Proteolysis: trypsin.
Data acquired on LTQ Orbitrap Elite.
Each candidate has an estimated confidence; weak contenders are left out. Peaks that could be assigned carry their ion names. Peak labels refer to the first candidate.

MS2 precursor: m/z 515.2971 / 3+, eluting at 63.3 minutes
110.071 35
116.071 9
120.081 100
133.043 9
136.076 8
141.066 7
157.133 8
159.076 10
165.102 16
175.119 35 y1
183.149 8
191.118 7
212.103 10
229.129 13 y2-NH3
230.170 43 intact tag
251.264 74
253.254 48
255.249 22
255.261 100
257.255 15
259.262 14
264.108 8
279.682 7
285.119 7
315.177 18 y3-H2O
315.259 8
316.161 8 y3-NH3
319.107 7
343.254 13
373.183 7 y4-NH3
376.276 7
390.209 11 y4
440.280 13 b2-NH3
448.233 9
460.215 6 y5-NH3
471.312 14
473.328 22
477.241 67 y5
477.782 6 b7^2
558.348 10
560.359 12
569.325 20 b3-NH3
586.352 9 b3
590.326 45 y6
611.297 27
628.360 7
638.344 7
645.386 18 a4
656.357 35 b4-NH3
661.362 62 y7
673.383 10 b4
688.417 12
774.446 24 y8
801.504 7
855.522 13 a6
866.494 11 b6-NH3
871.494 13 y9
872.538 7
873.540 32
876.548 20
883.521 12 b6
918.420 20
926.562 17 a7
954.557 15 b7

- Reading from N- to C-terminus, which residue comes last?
  Arginine, written R.

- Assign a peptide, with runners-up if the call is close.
  [TMT6plex]-RAESPLALSGSAR, 0.99

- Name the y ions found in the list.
  y1, y4, y5, y6, y7, y8 and y9.

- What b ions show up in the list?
  b3, b4, b6 and b7.

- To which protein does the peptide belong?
  Myticin C (mync_MYTGA, A7DWX0), residues 60 to 72; the same sequence is also encoded elsewhere (other genes: 75).